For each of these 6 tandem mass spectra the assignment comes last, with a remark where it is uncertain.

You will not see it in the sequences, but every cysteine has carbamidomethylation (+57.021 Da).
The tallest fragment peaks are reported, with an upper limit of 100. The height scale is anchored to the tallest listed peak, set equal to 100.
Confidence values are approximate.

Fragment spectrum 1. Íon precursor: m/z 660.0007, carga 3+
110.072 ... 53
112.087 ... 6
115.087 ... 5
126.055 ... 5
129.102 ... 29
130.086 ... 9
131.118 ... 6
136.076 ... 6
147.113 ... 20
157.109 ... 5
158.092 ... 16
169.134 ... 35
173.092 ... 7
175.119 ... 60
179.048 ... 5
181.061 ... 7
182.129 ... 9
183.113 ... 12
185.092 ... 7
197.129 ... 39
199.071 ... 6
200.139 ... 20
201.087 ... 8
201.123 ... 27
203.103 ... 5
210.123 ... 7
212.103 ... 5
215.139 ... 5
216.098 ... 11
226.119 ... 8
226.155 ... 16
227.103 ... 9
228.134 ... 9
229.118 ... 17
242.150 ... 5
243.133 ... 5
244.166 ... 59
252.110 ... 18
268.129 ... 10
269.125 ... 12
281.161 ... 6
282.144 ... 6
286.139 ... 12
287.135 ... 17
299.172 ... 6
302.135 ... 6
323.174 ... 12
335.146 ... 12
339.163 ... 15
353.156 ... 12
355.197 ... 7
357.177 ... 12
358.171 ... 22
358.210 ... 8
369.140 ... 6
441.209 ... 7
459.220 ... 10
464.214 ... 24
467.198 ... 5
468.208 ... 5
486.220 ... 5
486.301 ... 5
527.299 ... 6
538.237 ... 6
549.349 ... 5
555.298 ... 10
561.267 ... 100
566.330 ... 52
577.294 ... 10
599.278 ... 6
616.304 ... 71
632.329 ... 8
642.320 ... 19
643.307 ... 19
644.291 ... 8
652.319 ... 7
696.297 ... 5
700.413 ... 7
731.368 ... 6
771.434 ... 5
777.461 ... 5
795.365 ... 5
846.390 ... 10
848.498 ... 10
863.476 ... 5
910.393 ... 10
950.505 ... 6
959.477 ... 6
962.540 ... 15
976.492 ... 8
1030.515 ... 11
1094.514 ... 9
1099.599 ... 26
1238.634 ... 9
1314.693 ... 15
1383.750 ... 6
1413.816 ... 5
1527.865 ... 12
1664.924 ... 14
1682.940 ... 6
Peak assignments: y1 +K at 147.113, y2 +P at 244.166, y5 +PPQ at 566.330, b2 +SQ at 216.098, b3 +H at 353.156, b4 +N at 467.198, b5 +A at 538.237, y1-H2O at 129.102, y1-NH3 at 130.086, y2-H2O at 226.155, y3-NH3 at 355.197, y13-H3PO4 at 1413.816, y14-H3PO4 at 1527.865, y15-H3PO4 at 1664.924, b2-NH3 at 199.071, b3-H2O at 335.146, b12-H3PO4 at 1314.693, int PPQ at 323.174, Imm-H at 110.072, Imm-R-NH3 at 112.087
Top hit: SQHNAVEIRPVT(ph)PPQPK - 0.80

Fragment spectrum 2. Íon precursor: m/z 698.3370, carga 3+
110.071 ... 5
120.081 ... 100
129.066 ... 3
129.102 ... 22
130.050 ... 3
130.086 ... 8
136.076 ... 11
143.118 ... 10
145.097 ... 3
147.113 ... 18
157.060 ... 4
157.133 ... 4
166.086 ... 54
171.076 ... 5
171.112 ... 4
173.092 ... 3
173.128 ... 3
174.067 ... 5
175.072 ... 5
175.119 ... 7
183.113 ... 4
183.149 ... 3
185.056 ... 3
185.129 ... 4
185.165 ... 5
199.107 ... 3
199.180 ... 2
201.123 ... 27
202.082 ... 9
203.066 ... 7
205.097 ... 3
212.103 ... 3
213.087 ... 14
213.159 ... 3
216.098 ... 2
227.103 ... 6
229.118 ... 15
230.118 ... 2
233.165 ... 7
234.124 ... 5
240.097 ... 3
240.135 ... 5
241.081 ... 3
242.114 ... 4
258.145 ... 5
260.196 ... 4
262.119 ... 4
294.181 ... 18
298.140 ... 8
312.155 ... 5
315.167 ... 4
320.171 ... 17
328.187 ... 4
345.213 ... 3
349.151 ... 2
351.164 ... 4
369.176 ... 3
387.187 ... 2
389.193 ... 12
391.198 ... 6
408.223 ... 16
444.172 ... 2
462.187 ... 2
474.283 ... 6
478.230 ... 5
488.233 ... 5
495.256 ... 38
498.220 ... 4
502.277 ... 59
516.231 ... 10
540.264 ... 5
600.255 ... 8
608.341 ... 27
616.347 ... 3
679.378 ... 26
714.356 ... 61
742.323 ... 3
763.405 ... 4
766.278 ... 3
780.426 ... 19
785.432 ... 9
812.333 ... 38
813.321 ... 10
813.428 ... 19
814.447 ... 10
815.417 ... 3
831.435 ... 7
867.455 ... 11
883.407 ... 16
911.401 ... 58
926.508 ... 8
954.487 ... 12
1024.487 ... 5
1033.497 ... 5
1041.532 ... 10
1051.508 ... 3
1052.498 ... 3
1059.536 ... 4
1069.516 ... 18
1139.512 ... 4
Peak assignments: y1 +K at 147.113, y2 +F at 294.181, y3 +N at 408.223, y4 +S at 495.256, y5 +L at 608.341, y6 +A at 679.378, y7 +T at 780.426, y8 +S at 867.455, y9 +S at 954.487, y10 +D at 1069.516, b2 +RY at 320.171, b4 +S(ph)L at 600.255, b6 +PD at 812.333, b7 +V at 911.401, b8 +L at 1024.487, b9 +D at 1139.512, y1-H2O at 129.102, y1-NH3 at 130.086, y3-NH3 at 391.198, y4-NH3 at 478.230, y7-NH3 at 763.405, y10-H2O at 1051.508, y10-NH3 at 1052.498, b3-H3PO4 at 389.193, b4-H3PO4 at 502.277, b6-H3PO4 at 714.356, b7-H3PO4 at 813.428, b8-H3PO4 at 926.508, b9-H3PO4 at 1041.532, a7 at 883.407, int TA-CO at 145.097, int SS-H2O at 157.060, int AL-CO at 157.133, int TA at 173.092, int LS-CO at 173.128, int SS at 175.072, int LS-H2O at 183.113, int DS-H2O at 185.056, int AL at 185.129, int VL-CO at 185.165, int LS at 201.123, int SN at 202.082, int DS at 203.066, int PD at 213.087, int VL at 213.159, int LD at 229.118, int NF-CO at 234.124, int NF at 262.119, int PDV at 312.155, int LSN at 315.167, int DVL at 328.187, int SNF at 349.151, int PDVLD at 540.264, Imm-F at 120.081, Imm-Y at 136.076
Top hit: RYS(ph)LPDVLDSSTALSNFK - 0.98

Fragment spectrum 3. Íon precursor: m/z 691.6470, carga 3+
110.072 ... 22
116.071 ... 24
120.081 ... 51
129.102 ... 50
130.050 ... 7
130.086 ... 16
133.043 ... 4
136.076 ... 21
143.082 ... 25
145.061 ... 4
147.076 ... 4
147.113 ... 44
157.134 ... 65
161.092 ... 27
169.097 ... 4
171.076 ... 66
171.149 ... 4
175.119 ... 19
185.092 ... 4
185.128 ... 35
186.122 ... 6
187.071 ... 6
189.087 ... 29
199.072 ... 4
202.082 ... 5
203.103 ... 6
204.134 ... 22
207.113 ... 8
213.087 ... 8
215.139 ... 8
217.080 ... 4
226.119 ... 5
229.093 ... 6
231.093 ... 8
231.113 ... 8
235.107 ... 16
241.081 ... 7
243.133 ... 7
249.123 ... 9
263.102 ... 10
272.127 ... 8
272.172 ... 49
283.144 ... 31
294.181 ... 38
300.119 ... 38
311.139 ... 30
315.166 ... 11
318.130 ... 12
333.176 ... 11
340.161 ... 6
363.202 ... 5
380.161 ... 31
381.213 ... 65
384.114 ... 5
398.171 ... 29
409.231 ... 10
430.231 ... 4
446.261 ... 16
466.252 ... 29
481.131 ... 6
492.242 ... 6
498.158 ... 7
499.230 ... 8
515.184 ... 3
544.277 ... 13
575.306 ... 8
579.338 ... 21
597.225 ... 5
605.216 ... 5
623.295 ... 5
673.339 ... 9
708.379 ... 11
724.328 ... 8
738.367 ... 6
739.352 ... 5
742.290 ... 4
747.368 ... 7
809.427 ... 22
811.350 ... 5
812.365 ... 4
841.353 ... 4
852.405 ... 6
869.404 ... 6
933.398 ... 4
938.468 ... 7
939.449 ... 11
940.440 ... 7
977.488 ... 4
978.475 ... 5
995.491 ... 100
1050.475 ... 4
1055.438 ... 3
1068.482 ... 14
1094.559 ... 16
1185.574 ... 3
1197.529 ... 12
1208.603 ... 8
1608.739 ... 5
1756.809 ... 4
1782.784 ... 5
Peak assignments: y1 +R at 175.119, y2 +P at 272.172, y3 +H at 409.231, y4 +G at 466.252, y5 +L at 579.338, y6 +E at 708.379, y7 +T at 809.427, y8 +E at 938.468, y9 +G at 995.491, y10 +V at 1094.559, y11 +N at 1208.603, y15 at 1608.739, b2 +ST at 189.087, b3 +E at 318.130, y9-H2O at 977.488, y16-H2O(2+) at 869.404, b2-H2O at 171.076, b3-H2O at 300.119, a2 at 161.092, Imm-H at 110.072, Imm-F at 120.081
Top hit: STEFN(deam)GNNNVGETELGHPR - 0.85

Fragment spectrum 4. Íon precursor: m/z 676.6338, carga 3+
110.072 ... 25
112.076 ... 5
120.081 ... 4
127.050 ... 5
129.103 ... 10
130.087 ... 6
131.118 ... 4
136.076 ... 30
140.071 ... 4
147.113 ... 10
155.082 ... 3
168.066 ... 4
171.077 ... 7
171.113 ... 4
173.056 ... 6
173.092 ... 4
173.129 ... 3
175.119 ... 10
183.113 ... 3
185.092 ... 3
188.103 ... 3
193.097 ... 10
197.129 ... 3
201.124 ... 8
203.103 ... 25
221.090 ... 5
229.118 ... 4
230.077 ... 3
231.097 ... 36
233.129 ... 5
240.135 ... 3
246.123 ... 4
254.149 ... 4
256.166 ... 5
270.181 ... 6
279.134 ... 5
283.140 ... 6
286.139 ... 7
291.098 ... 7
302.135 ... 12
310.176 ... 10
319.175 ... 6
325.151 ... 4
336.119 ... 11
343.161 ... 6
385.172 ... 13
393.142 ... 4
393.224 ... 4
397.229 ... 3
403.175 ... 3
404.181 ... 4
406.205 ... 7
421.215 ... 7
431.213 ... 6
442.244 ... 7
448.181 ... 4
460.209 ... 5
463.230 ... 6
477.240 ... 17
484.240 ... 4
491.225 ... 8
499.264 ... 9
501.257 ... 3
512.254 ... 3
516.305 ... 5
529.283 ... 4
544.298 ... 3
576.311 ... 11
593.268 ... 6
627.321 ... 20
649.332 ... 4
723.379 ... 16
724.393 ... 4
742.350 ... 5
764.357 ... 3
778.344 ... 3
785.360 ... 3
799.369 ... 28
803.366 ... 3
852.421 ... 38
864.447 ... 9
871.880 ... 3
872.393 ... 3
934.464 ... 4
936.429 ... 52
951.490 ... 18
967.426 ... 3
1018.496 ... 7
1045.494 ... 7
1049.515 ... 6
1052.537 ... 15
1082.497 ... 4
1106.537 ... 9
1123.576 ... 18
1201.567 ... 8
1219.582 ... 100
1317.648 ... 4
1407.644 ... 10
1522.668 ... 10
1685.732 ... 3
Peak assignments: y1 +R at 175.119, y4 +PP(ox)G at 442.244, y5 +G at 499.264, y6 +Q at 627.321, y7 +D at 742.350, y8 +G at 799.369, y9 +H at 936.429, y10 +I at 1049.515, y11 +G at 1106.537, y12 +P(ox) at 1219.582, y14 +GM at 1407.644, y15 +D at 1522.668, y16 +Y at 1685.732, y17(2+) +G at 871.880, b2 +GD at 173.056, b3 +L at 286.139, b4 +G at 343.161, y9-NH3(2+) at 460.209, y12-H2O at 1201.567, b4-H2O at 325.151, int QGP at 283.140, int GYD at 336.119, int GYDG at 393.142, int P(ox)GIHGD at 593.268, Imm-H at 110.072, Imm-Y at 136.076
Top hit: GDLGYDGMP(ox)GIHGDQGPP(ox)GR - 0.70

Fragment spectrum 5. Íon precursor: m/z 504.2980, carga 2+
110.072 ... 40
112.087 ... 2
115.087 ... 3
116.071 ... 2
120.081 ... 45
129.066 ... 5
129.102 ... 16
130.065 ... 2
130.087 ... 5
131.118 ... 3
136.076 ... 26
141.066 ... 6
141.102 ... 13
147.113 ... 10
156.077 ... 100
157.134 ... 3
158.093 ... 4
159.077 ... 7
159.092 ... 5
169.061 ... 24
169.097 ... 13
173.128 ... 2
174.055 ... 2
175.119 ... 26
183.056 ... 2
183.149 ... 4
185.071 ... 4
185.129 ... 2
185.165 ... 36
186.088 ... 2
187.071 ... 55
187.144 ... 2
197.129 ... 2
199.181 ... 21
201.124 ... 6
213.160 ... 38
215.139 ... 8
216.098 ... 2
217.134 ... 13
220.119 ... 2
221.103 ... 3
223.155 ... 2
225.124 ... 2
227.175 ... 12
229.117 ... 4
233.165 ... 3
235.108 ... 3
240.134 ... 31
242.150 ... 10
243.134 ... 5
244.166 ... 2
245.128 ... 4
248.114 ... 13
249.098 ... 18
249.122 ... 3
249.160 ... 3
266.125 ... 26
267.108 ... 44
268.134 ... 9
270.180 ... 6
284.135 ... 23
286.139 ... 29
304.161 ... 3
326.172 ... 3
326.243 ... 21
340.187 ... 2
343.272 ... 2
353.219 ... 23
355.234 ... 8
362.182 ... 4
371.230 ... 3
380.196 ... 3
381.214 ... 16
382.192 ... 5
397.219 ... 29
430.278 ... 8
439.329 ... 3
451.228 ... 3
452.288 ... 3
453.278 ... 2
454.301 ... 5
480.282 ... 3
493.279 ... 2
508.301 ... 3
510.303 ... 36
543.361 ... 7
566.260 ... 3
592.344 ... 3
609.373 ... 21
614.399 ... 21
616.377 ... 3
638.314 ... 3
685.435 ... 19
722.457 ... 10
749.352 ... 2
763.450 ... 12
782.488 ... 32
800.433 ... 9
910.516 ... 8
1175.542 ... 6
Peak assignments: y1 +H at 156.077, y2 +Q at 284.135, y3 +L at 397.219, y4 +L at 510.303, y5 +V at 609.373, y6 +L at 722.457, b2 +EG at 187.071, b3 +V at 286.139, y2-H2O at 266.125, y2-NH3 at 267.108, y3-NH3 at 380.196, y4-NH3 at 493.279, y5-NH3 at 592.344, y6-NH3(2+) at 353.219, b2-H2O at 169.061, b4-H2O at 381.214, b5-H2O at 480.282, a2 at 159.077, int VL-CO at 185.165, int LL-CO at 199.181, int VL at 213.160, int LL at 227.175, int LQ at 242.150, int GVL at 270.180, int LVL at 326.243, int LLQ at 355.234, int LVLL at 439.329, int VLLQ at 454.301, Imm-H at 110.072
Top hit: EGVLVLLQH - 0.99

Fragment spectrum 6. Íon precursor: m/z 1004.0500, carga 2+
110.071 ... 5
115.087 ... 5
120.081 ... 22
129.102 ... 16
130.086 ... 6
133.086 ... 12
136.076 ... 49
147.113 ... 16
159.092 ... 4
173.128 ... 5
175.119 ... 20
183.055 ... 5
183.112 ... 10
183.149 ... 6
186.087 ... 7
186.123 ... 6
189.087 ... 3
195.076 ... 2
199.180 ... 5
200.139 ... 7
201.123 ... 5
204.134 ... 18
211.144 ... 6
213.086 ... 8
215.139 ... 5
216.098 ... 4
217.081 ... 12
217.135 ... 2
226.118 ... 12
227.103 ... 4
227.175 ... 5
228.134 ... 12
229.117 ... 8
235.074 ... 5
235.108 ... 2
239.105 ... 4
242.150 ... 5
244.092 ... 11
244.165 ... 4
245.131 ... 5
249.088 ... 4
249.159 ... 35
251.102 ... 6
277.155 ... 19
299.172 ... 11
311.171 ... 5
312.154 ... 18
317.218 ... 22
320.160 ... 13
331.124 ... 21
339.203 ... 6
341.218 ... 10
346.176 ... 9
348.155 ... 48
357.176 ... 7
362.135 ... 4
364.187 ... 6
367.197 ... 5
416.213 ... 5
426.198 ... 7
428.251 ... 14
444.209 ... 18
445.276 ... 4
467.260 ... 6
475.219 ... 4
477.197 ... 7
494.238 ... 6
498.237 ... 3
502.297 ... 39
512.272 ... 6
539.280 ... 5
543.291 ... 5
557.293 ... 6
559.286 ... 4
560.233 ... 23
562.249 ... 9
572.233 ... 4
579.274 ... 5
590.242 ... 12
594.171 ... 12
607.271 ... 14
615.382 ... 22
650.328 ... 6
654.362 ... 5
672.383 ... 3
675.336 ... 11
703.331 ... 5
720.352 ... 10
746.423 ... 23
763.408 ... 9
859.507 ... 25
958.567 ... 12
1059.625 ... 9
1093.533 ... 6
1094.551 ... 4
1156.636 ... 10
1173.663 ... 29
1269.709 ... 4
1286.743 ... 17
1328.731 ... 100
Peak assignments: y1 +K at 147.113, y2 +G at 204.134, y3 +L at 317.218, y4 +Q at 445.276, y5 +G at 502.297, y6 +L at 615.382, y7 +M at 746.423, y8 +L at 859.507, y9 +V at 958.567, y10 +T at 1059.625, y11 +N at 1173.663, y12 +I at 1286.743, b2 +IY at 277.155, b3 +S at 364.187, b5 +EN at 607.271, b6 +L at 720.352, y1-H2O at 129.102, y1-NH3 at 130.086, y2-H2O at 186.123, y4-NH3 at 428.251, y11-NH3 at 1156.636, b3-H2O at 346.176, b4-H2O at 475.219, b5-NH3 at 590.242, b6-NH3 at 703.331, a2 at 249.159, a5 at 579.274, int LGQ at 299.172, int SEN at 331.124, int NLI at 341.218, int ENL at 357.176, int SENL at 444.209, Imm-Y at 136.076
Top hit: IYSENLINTVLMLGQLGK at M+1 - 0.99

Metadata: Species listed for the study: Spodoptera frugiperda and Trichoplusia ni. Digestion protease: trypsin. Fragment m/z values are singly charged equivalents where a charge could be assigned, and as recorded otherwise.